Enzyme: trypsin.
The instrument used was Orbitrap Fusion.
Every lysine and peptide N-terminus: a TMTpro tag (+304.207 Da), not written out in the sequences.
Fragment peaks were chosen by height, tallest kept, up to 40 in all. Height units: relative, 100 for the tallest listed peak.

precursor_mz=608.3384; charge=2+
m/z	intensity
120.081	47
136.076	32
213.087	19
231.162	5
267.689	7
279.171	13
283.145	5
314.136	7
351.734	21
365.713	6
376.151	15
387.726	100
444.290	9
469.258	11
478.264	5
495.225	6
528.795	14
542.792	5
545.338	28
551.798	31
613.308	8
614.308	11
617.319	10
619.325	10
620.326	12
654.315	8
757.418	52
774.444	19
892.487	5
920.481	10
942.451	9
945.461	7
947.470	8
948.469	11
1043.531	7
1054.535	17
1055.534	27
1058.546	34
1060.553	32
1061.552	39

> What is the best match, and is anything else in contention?
1. RTPDYFL - probable, 90%

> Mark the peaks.
120.081 → immonium F
136.076 → immonium Y
213.087 → internal PD
279.171 → y2
314.136 → internal TPD
376.151 → internal PDY
387.726 → b4++
469.258 → b5++
542.792 → b6++
545.338 → b2-NH3
654.315 → y5
757.418 → b4-NH3
774.444 → b4
920.481 → b5-NH3